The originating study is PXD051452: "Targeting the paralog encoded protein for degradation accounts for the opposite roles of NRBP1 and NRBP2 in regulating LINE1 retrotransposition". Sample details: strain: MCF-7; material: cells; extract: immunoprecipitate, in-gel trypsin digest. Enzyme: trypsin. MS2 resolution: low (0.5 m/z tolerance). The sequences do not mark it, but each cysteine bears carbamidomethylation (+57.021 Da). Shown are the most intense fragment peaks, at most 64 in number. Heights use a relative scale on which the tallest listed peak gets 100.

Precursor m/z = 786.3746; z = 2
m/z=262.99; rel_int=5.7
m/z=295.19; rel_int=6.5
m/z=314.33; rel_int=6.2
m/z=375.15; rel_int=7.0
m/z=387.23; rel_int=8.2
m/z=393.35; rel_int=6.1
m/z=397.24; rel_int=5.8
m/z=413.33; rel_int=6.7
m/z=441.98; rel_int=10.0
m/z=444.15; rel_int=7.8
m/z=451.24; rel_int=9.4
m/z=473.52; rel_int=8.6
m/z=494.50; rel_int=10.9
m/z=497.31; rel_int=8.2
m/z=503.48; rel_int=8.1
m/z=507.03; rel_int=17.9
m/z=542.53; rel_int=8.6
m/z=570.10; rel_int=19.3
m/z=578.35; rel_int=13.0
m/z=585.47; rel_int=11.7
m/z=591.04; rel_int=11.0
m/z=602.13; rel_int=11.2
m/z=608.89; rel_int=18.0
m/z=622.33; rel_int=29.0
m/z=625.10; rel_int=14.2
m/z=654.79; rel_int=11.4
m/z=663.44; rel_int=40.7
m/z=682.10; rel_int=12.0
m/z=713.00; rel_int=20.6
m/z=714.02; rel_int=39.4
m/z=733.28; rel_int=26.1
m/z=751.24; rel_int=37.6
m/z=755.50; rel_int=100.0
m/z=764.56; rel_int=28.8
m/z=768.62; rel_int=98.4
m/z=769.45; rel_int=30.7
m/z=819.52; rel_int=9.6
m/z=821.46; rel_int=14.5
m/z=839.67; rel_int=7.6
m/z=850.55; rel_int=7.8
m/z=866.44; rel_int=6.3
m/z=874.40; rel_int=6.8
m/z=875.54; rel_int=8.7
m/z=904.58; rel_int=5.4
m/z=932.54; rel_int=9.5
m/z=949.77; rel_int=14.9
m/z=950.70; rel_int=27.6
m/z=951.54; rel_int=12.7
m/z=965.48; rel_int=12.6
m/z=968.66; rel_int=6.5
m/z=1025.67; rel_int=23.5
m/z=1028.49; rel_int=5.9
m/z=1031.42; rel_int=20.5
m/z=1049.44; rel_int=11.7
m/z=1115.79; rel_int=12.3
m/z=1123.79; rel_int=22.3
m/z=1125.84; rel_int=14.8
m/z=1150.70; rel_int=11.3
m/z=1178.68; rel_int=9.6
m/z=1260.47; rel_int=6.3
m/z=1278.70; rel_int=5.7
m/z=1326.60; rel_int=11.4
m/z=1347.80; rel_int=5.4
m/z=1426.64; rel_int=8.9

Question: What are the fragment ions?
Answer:
- y7, 821.46
- y9, 1049.44
- y10, 1178.68
- y11^2+, 663.44
- y12^2+, 713.00
- b5, 622.33
- b6, 751.24
- b7, 850.55
- b8, 965.48
- b10, 1150.70
- b11, 1278.70
- y8-18, 932.54
- b6-18, 733.28

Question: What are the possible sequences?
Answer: FVM(ox)EVEVDGQKFQ
Confidence: 0.99
Runners-up: none

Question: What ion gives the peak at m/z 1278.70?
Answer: At m/z 1278.70 the ion is b11, which denotes the first 11 residues (FVMEVEVDGQK), charge 1+.

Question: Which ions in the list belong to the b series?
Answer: b5, b6, b7, b8, b10 and b11.

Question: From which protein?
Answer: Interleukin enhancer-binding factor 3 (ILF3, Q12906), residues 555 to 567.

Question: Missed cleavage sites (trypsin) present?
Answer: Total missed: 1 (after K11).